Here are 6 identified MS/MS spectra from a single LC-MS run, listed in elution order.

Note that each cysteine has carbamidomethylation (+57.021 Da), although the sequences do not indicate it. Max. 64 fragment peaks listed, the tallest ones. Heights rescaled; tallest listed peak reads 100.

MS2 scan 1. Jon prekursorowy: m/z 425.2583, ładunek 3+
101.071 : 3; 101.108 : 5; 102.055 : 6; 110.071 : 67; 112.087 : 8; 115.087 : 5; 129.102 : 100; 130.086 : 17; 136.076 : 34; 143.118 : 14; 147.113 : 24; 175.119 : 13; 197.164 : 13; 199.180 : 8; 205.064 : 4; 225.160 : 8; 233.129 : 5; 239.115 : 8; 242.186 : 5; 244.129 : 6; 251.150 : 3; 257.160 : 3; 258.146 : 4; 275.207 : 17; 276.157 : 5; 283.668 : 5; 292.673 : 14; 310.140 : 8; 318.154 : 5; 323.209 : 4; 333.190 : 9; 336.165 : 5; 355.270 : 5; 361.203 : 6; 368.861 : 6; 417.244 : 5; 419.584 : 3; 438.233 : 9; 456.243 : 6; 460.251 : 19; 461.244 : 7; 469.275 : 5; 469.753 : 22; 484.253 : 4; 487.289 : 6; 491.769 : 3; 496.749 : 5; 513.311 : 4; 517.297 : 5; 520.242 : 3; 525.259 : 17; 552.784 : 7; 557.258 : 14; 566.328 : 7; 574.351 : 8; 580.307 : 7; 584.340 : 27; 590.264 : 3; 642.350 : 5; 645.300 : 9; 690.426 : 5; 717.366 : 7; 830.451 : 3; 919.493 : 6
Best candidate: KLIPTHPPDKK
Est. probability: 99%
Mods: none; Precursor neutral mass: 1272.753 Da
Peak identities:
101.071 : 3 <n/a>; 101.108 : 5 <a1>; 102.055 : 6 <n/a>; 110.071 : 67 <H immonium>; 112.087 : 8 <n/a>; 115.087 : 5 <n/a>; 129.102 : 100 <y1-H2O>; 130.086 : 17 <y1-NH3>; 136.076 : 34 <n/a>; 143.118 : 14 <n/a>; 147.113 : 24 <y1>; 175.119 : 13 <n/a>; 197.164 : 13 <n/a>; 199.180 : 8 <n/a>; 205.064 : 4 <n/a>; 225.160 : 8 <b2-NH3>; 233.129 : 5 <n/a>; 239.115 : 8 <n/a>; 242.186 : 5 <b2>; 244.129 : 6 <n/a>; 251.150 : 3 <n/a>; 257.160 : 3 <n/a>; 258.146 : 4 <n/a>; 275.207 : 17 <y2>; 276.157 : 5 <n/a>; 283.668 : 5 <y5-H2O^2+>; 292.673 : 14 <y5^2+>; 310.140 : 8 <internal PPD>; 318.154 : 5 <internal PTH-H2O>; 323.209 : 4 <n/a>; 333.190 : 9 <n/a>; 336.165 : 5 <internal PTH>; 355.270 : 5 <b3>; 361.203 : 6 <y6^2+>; 368.861 : 6 <n/a>; 417.244 : 5 <n/a>; 419.584 : 3 <precursor-NH3^3+>; 438.233 : 9 <internal PPDK>; 456.243 : 6 <n/a>; 460.251 : 19 <y8^2+>; 461.244 : 7 <n/a>; 469.275 : 5 <y4-H2O>; 469.753 : 22 <n/a>; 484.253 : 4 <n/a>; 487.289 : 6 <y4>; 491.769 : 3 <b9-NH3^2+>; 496.749 : 5 <n/a>; 513.311 : 4 <n/a>; 517.297 : 5 <n/a>; 520.242 : 3 <n/a>; 525.259 : 17 <n/a>; 552.784 : 7 <n/a>; 557.258 : 14 <n/a>; 566.328 : 7 <y5-H2O>; 574.351 : 8 <n/a>; 580.307 : 7 <n/a>; 584.340 : 27 <y5>; 590.264 : 3 <n/a>; 642.350 : 5 <n/a>; 645.300 : 9 <internal PTHPPD>; 690.426 : 5 <b6>; 717.366 : 7 <n/a>; 830.451 : 3 <n/a>; 919.493 : 6 <y8>

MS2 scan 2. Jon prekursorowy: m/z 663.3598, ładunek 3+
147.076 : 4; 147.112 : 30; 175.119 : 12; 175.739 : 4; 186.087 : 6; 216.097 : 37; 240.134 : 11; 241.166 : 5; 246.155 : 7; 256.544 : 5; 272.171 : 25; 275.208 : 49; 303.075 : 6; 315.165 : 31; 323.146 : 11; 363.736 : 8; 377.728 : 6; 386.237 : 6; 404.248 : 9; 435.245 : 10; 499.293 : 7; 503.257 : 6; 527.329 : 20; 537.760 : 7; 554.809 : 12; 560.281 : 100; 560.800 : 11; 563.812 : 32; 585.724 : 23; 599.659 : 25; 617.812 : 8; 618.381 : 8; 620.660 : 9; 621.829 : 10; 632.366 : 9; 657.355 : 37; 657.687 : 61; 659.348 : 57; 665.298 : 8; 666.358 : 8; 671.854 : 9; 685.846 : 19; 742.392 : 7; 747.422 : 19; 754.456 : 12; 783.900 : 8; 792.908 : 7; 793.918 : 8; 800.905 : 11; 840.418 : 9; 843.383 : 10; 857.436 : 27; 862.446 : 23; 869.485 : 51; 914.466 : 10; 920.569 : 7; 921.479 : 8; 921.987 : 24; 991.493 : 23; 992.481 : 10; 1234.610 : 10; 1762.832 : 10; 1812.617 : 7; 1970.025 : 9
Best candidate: RKIEQVDKEDEITEKK
Est. probability: 99%
Mods: none; Source protein: Nucleolar protein 58 (NOP58, Q9Y2X3); Position in protein: 443-458; Precursor neutral mass: 1987.058 Da
Peak identities:
147.076 : 4 <n/a>; 147.112 : 30 <y1>; 175.119 : 12 <n/a>; 175.739 : 4 <n/a>; 186.087 : 6 <n/a>; 216.097 : 37 <n/a>; 240.134 : 11 <n/a>; 241.166 : 5 <n/a>; 246.155 : 7 <n/a>; 256.544 : 5 <n/a>; 272.171 : 25 <n/a>; 275.208 : 49 <y2>; 303.075 : 6 <n/a>; 315.165 : 31 <n/a>; 323.146 : 11 <n/a>; 363.736 : 8 <n/a>; 377.728 : 6 <b6^2+>; 386.237 : 6 <y3-H2O>; 404.248 : 9 <y3>; 435.245 : 10 <b7^2+>; 499.293 : 7 <b8^2+>; 503.257 : 6 <n/a>; 527.329 : 20 <b4>; 537.760 : 7 <n/a>; 554.809 : 12 <b9-H2O^2+>; 560.281 : 100 <n/a>; 560.800 : 11 <n/a>; 563.812 : 32 <b9^2+>; 585.724 : 23 <n/a>; 599.659 : 25 <n/a>; 617.812 : 8 <y10^2+>; 618.381 : 8 <y5>; 620.660 : 9 <n/a>; 621.829 : 10 <n/a>; 632.366 : 9 <n/a>; 657.355 : 37 <precursor-H2O^3+>; 657.687 : 61 <precursor-NH3^3+>; 659.348 : 57 <n/a>; 665.298 : 8 <n/a>; 666.358 : 8 <n/a>; 671.854 : 9 <n/a>; 685.846 : 19 <b11^2+>; 742.392 : 7 <b12^2+>; 747.422 : 19 <y6>; 754.456 : 12 <b6>; 783.900 : 8 <b13-H2O^2+>; 792.908 : 7 <b13^2+>; 793.918 : 8 <n/a>; 800.905 : 11 <n/a>; 840.418 : 9 <n/a>; 843.383 : 10 <n/a>; 857.436 : 27 <b14^2+>; 862.446 : 23 <y7>; 869.485 : 51 <b7>; 914.466 : 10 <n/a>; 920.569 : 7 <n/a>; 921.479 : 8 <b15^2+>; 921.987 : 24 <n/a>; 991.493 : 23 <y8>; 992.481 : 10 <n/a>; 1234.610 : 10 <y10>; 1762.832 : 10 <n/a>; 1812.617 : 7 <n/a>; 1970.025 : 9 <n/a>

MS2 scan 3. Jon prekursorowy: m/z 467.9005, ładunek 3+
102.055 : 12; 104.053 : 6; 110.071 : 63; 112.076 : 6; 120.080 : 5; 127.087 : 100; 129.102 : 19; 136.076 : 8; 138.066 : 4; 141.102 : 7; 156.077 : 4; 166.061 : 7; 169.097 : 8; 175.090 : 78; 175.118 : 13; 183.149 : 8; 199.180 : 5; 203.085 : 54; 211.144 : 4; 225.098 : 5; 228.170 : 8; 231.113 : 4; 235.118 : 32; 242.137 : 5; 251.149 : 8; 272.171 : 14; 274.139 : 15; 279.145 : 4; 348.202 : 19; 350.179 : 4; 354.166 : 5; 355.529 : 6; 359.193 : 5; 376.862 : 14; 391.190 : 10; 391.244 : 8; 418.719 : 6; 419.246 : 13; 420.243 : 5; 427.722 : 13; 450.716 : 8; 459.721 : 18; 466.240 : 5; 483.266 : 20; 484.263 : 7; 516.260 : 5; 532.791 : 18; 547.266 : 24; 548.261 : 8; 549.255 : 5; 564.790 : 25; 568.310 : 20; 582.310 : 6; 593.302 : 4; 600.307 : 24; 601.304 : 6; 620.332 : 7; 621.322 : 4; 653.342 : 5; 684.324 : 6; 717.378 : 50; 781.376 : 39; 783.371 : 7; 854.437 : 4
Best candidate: AMAPLHPHPAGM[+15.9949]R
Est. probability: 99%
Mods: oxidation on M12; Source protein: Polymerase delta-interacting protein 3 (POLDIP3, Q9BY77); Position in protein: 156-168; Precursor neutral mass: 1400.680 Da
Peak identities:
102.055 : 12 <n/a>; 104.053 : 6 <M immonium>; 110.071 : 63 <H immonium>; 112.076 : 6 <n/a>; 120.080 : 5 <n/a>; 127.087 : 100 <n/a>; 129.102 : 19 <n/a>; 136.076 : 8 <n/a>; 138.066 : 4 <n/a>; 141.102 : 7 <internal AP-CO>; 156.077 : 4 <n/a>; 166.061 : 7 <n/a>; 169.097 : 8 <internal AP>; 175.090 : 78 <a2>; 175.118 : 13 <y1>; 183.149 : 8 <internal PL-CO>; 199.180 : 5 <n/a>; 203.085 : 54 <b2>; 211.144 : 4 <internal PL>; 225.098 : 5 <n/a>; 228.170 : 8 <n/a>; 231.113 : 4 <n/a>; 235.118 : 32 <internal HP>; 242.137 : 5 <y5-CH4SO^2+>; 251.149 : 8 <internal LH>; 272.171 : 14 <n/a>; 274.139 : 15 <y5^2+>; 279.145 : 4 <n/a>; 348.202 : 19 <internal PLH>; 350.179 : 4 <n/a>; 354.166 : 5 <n/a>; 355.529 : 6 <n/a>; 359.193 : 5 <y7-CH4SO^2+>; 376.862 : 14 <y10^3+>; 391.190 : 10 <y7^2+>; 391.244 : 8 <n/a>; 418.719 : 6 <n/a>; 419.246 : 13 <n/a>; 420.243 : 5 <n/a>; 427.722 : 13 <y8-CH4SO^2+>; 450.716 : 8 <n/a>; 459.721 : 18 <y8^2+>; 466.240 : 5 <n/a>; 483.266 : 20 <y5-CH4SO>; 484.263 : 7 <b5>; 516.260 : 5 <y9^2+>; 532.791 : 18 <y10-CH4SO^2+>; 547.266 : 24 <y5>; 548.261 : 8 <n/a>; 549.255 : 5 <n/a>; 564.790 : 25 <y10^2+>; 568.310 : 20 <y11-CH4SO^2+>; 582.310 : 6 <internal PLHPH>; 593.302 : 4 <n/a>; 600.307 : 24 <y11^2+>; 601.304 : 6 <n/a>; 620.332 : 7 <n/a>; 621.322 : 4 <b6>; 653.342 : 5 <n/a>; 684.324 : 6 <y6>; 717.378 : 50 <y7-CH4SO>; 781.376 : 39 <y7>; 783.371 : 7 <n/a>; 854.437 : 4 <y8-CH4SO>

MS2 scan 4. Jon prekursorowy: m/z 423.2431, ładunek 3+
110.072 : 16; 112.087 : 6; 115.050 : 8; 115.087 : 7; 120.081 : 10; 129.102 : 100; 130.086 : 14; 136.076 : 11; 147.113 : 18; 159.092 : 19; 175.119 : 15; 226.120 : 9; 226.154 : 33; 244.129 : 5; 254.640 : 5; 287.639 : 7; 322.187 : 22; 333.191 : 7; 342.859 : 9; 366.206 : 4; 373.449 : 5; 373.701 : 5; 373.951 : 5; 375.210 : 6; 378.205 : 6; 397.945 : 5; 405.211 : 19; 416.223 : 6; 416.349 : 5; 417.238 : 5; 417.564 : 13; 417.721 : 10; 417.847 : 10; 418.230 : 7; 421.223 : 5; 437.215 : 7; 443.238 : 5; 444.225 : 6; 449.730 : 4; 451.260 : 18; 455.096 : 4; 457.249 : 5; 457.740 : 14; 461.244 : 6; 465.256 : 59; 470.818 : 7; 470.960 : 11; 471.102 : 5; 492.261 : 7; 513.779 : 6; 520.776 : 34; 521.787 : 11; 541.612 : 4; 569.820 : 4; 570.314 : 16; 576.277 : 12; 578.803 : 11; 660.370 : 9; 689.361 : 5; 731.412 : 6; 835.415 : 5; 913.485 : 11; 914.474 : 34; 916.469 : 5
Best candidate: KPKPQIN[+0.9840]QWK
Est. probability: 98%
Mods: deamidation on N7; Source protein: RNA-binding protein 28 (RBM28, Q9NW13); Position in protein: 696-705; Precursor neutral mass: 1266.707 Da
Peak identities:
110.072 : 16 <n/a>; 112.087 : 6 <n/a>; 115.050 : 8 <n/a>; 115.087 : 7 <n/a>; 120.081 : 10 <n/a>; 129.102 : 100 <y1-H2O>; 130.086 : 14 <y1-NH3>; 136.076 : 11 <n/a>; 147.113 : 18 <y1>; 159.092 : 19 <W immonium>; 175.119 : 15 <n/a>; 226.120 : 9 <n/a>; 226.154 : 33 <b2>; 244.129 : 5 <n/a>; 254.640 : 5 <n/a>; 287.639 : 7 <n/a>; 322.187 : 22 <n/a>; 333.191 : 7 <y2>; 342.859 : 9 <n/a>; 366.206 : 4 <n/a>; 373.449 : 5 <n/a>; 373.701 : 5 <n/a>; 373.951 : 5 <n/a>; 375.210 : 6 <n/a>; 378.205 : 6 <n/a>; 397.945 : 5 <n/a>; 405.211 : 19 <n/a>; 416.223 : 6 <n/a>; 416.349 : 5 <n/a>; 417.238 : 5 <precursor-H2O^3+>; 417.564 : 13 <precursor-NH3^3+>; 417.721 : 10 <n/a>; 417.847 : 10 <n/a>; 418.230 : 7 <n/a>; 421.223 : 5 <n/a>; 437.215 : 7 <n/a>; 443.238 : 5 <y3-H2O>; 444.225 : 6 <y3-NH3>; 449.730 : 4 <n/a>; 451.260 : 18 <n/a>; 455.096 : 4 <n/a>; 457.249 : 5 <n/a>; 457.740 : 14 <y7^2+>; 461.244 : 6 <n/a>; 465.256 : 59 <n/a>; 470.818 : 7 <n/a>; 470.960 : 11 <n/a>; 471.102 : 5 <n/a>; 492.261 : 7 <n/a>; 513.779 : 6 <n/a>; 520.776 : 34 <n/a>; 521.787 : 11 <y8^2+>; 541.612 : 4 <n/a>; 569.820 : 4 <n/a>; 570.314 : 16 <y9^2+>; 576.277 : 12 <y4>; 578.803 : 11 <n/a>; 660.370 : 9 <n/a>; 689.361 : 5 <y5>; 731.412 : 6 <n/a>; 835.415 : 5 <n/a>; 913.485 : 11 <n/a>; 914.474 : 34 <y7>; 916.469 : 5 <n/a>

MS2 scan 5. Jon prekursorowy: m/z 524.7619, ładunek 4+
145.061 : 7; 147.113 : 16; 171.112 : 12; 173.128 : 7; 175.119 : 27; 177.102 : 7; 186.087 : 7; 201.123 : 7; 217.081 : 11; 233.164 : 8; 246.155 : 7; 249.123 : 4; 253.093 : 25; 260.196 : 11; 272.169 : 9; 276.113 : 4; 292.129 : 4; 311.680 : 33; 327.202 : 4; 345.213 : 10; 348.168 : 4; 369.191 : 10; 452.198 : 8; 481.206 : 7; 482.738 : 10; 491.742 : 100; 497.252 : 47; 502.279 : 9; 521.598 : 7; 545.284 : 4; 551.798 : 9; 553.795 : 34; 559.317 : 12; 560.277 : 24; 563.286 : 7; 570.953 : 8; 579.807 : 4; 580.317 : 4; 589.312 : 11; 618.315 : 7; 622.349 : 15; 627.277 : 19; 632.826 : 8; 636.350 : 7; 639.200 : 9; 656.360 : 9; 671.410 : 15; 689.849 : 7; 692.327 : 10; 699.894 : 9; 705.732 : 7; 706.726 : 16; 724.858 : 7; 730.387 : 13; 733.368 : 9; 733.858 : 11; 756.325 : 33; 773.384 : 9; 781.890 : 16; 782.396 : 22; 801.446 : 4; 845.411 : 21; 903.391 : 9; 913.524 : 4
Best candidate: AVTDFPSNSALGQAN[+0.9840]GHRPR
Est. probability: 98%
Mods: deamidation on N15; Source protein: Sentrin-specific protease 5 (SENP5, Q96HI0); Position in protein: 139-158; Precursor neutral mass: 2095.018 Da
Peak identities:
145.061 : 7 <n/a>; 147.113 : 16 <n/a>; 171.112 : 12 <b2>; 173.128 : 7 <n/a>; 175.119 : 27 <y1>; 177.102 : 7 <n/a>; 186.087 : 7 <n/a>; 201.123 : 7 <n/a>; 217.081 : 11 <n/a>; 233.164 : 8 <n/a>; 246.155 : 7 <n/a>; 249.123 : 4 <n/a>; 253.093 : 25 <n/a>; 260.196 : 11 <n/a>; 272.169 : 9 <y2>; 276.113 : 4 <n/a>; 292.129 : 4 <n/a>; 311.680 : 33 <y5^2+>; 327.202 : 4 <n/a>; 345.213 : 10 <n/a>; 348.168 : 4 <n/a>; 369.191 : 10 <y6^2+>; 452.198 : 8 <n/a>; 481.206 : 7 <n/a>; 482.738 : 10 <n/a>; 491.742 : 100 <n/a>; 497.252 : 47 <y9^2+>; 502.279 : 9 <n/a>; 521.598 : 7 <y15^3+>; 545.284 : 4 <y10-NH3^2+>; 551.798 : 9 <n/a>; 553.795 : 34 <y10^2+>; 559.317 : 12 <n/a>; 560.277 : 24 <n/a>; 563.286 : 7 <n/a>; 570.953 : 8 <n/a>; 579.807 : 4 <n/a>; 580.317 : 4 <n/a>; 589.312 : 11 <y11^2+>; 618.315 : 7 <n/a>; 622.349 : 15 <y5>; 627.277 : 19 <n/a>; 632.826 : 8 <y12^2+>; 636.350 : 7 <n/a>; 639.200 : 9 <n/a>; 656.360 : 9 <n/a>; 671.410 : 15 <n/a>; 689.849 : 7 <y13^2+>; 692.327 : 10 <n/a>; 699.894 : 9 <n/a>; 705.732 : 7 <n/a>; 706.726 : 16 <n/a>; 724.858 : 7 <y14-NH3^2+>; 730.387 : 13 <n/a>; 733.368 : 9 <y14^2+>; 733.858 : 11 <n/a>; 756.325 : 33 <n/a>; 773.384 : 9 <y15-NH3^2+>; 781.890 : 16 <y15^2+>; 782.396 : 22 <y15^2+ isotope>; 801.446 : 4 <n/a>; 845.411 : 21 <n/a>; 903.391 : 9 <n/a>; 913.524 : 4 <n/a>

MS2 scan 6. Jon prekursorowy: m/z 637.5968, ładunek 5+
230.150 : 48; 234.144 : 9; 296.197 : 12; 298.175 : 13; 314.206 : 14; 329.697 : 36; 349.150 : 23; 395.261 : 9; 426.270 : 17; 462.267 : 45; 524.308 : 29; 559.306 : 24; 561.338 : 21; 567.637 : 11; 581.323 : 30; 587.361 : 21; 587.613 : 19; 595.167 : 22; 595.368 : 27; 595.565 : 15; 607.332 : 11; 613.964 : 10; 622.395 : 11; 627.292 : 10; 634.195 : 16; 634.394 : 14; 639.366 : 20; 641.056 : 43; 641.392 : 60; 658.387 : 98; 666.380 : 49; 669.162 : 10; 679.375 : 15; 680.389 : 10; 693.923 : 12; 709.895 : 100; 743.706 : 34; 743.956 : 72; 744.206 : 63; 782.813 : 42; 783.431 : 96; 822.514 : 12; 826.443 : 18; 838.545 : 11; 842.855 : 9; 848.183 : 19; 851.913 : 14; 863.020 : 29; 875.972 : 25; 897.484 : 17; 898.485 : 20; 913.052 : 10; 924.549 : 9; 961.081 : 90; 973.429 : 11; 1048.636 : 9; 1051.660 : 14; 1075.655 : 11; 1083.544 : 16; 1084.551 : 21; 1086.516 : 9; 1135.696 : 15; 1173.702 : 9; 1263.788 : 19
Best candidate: LVTVTKPVPVTKPVTVSRPIVVSKPVTVSR
Est. probability: 90%
Mods: none; Source protein: Zinc finger protein 512B (ZNF512B, Q96KM6); Position in protein: 281-310; Precursor neutral mass: 3182.948 Da
Peak identities:
230.150 : 48 <n/a>; 234.144 : 9 <n/a>; 296.197 : 12 <b3-H2O>; 298.175 : 13 <internal PVT>; 314.206 : 14 <b3>; 329.697 : 36 <y6^2+>; 349.150 : 23 <n/a>; 395.261 : 9 <b4-H2O>; 426.270 : 17 <internal VTKP>; 462.267 : 45 <y4>; 524.308 : 29 <n/a>; 559.306 : 24 <n/a>; 561.338 : 21 <y5>; 567.637 : 11 <n/a>; 581.323 : 30 <n/a>; 587.361 : 21 <n/a>; 587.613 : 19 <n/a>; 595.167 : 22 <y28^5+>; 595.368 : 27 <y28^5+ isotope>; 595.565 : 15 <y28^5+ 2nd isotope>; 607.332 : 11 <n/a>; 613.964 : 10 <n/a>; 622.395 : 11 <internal PVPVTK>; 627.292 : 10 <n/a>; 634.195 : 16 <precursor-NH3^5+>; 634.394 : 14 <precursor-NH3^5+ isotope>; 639.366 : 20 <n/a>; 641.056 : 43 <y18^3+>; 641.392 : 60 <y12^2+>; 658.387 : 98 <y6>; 666.380 : 49 <n/a>; 669.162 : 10 <n/a>; 679.375 : 15 <n/a>; 680.389 : 10 <n/a>; 693.923 : 12 <n/a>; 709.895 : 100 <n/a>; 743.706 : 34 <n/a>; 743.956 : 72 <n/a>; 744.206 : 63 <n/a>; 782.813 : 42 <y22^3+>; 783.431 : 96 <n/a>; 822.514 : 12 <n/a>; 826.443 : 18 <n/a>; 838.545 : 11 <b8>; 842.855 : 9 <b24^3+>; 848.183 : 19 <y24^3+>; 851.913 : 14 <n/a>; 863.020 : 29 <y16^2+>; 875.972 : 25 <n/a>; 897.484 : 17 <n/a>; 898.485 : 20 <n/a>; 913.052 : 10 <n/a>; 924.549 : 9 <n/a>; 961.081 : 90 <y18^2+>; 973.429 : 11 <n/a>; 1048.636 : 9 <b20-NH3^2+>; 1051.660 : 14 <n/a>; 1075.655 : 11 <y20^2+>; 1083.544 : 16 <n/a>; 1084.551 : 21 <n/a>; 1086.516 : 9 <n/a>; 1135.696 : 15 <b11>; 1173.702 : 9 <y22^2+>; 1263.788 : 19 <b12>

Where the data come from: Origin (species): Homo sapiens. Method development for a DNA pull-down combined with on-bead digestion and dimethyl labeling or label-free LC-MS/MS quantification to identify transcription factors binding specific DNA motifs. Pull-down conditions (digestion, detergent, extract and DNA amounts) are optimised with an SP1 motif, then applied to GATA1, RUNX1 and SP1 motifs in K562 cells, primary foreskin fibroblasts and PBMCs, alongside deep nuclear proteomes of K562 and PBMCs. Proteins were subjected to digestion with trypsin. Fragmentation type: HCD.